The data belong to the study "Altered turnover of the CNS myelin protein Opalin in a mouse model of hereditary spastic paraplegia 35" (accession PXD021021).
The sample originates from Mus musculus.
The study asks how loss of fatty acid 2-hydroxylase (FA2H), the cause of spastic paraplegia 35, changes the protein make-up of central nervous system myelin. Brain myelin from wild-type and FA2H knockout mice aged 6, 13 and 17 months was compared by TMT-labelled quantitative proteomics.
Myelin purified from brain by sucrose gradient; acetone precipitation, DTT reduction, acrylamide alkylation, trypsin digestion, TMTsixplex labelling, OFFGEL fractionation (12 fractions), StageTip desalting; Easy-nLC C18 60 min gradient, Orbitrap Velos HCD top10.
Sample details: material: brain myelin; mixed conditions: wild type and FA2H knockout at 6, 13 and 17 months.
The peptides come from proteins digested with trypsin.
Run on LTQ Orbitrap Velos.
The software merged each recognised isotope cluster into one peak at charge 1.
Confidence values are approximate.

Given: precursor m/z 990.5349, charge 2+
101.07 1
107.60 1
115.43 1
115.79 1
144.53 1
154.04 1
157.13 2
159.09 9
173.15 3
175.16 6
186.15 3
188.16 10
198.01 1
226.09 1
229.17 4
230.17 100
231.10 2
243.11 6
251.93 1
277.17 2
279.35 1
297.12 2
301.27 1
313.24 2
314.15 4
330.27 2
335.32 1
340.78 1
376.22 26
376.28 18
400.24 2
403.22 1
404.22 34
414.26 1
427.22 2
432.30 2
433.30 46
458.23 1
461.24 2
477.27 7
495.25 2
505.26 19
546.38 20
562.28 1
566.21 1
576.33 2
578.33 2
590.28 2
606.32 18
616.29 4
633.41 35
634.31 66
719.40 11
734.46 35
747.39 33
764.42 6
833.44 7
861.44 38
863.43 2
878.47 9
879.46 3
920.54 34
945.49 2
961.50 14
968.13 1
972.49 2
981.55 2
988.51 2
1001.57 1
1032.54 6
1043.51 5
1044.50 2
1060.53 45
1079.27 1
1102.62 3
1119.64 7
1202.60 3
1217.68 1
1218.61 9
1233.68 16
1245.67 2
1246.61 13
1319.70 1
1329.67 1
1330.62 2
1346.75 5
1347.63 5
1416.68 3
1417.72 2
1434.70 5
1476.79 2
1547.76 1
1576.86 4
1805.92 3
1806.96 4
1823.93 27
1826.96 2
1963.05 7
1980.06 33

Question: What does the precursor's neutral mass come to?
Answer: Evaluating 2 × (m/z − 1.00728) gives 1979.055 Da.

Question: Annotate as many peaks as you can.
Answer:
ion	m/z
y1	376.28
y2	433.30
y3	546.38
y4	633.41
y5	734.46
y6	920.54
y8	1119.64
y9	1233.68
y12	1576.86
b1	404.22
b2	505.26
b3	634.31
b4	747.39
b5	861.44
b7	1060.53
b8	1246.61
b10	1434.70
y8-17	1102.62
b3-18	616.29
b7-17	1043.51
b9-17	1330.62
b10-18	1416.68
a1	376.22
a2	477.27
a3	606.32
a4	719.40
a5	833.44
a7	1032.54
a8	1218.61
parent	1980.06
TE internal	231.10
NQ internal	243.11
NQA internal	314.15
TELN internal	458.23
imm(Q)	101.07
imm(W)	159.09
cleaved tag	230.17

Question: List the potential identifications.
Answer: (tmt)-C(pam)TELNQAWTSLGK(tmt) [secure, 99%]

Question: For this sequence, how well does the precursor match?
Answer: Calculated m/z 990.5349 implies an error of 0.0 ppm.

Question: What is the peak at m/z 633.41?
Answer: m/z 633.41 represents y4, namely the last 4 residues (SLGK), charge 1+.